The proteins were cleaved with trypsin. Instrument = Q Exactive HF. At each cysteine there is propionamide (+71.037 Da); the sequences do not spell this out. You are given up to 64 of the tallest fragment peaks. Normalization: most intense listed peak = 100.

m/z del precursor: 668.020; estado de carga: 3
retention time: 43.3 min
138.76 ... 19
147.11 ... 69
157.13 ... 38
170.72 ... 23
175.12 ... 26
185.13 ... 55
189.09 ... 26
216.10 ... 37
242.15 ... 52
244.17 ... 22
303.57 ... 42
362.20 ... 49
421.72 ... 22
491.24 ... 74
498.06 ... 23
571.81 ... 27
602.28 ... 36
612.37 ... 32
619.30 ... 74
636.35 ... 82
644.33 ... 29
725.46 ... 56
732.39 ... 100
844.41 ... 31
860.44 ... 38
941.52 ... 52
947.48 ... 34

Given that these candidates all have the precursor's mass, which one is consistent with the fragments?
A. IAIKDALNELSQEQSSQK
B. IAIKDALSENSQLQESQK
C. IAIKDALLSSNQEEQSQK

Choice B, IAIKDALSENSQLQESQK. The b and y ions that match come to 5 for A, 12 for B and 6 for C.

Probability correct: 0.99
Ion assignments:
* 147.11 = y1
* 157.13 = a2
* 185.13 = b2
* 216.10 = internal SQ
* 242.15 = internal QL
* 362.20 = y3
* 421.72 = y7-H2O++
* 491.24 = y4
* 571.81 = b11++
* 602.28 = y5-NH3
* 612.37 = b6
* 619.30 = y5
* 725.46 = b7
* 732.39 = y6
* 844.41 = y15-NH3++
* 860.44 = y7
* 941.52 = b9
* 947.48 = y8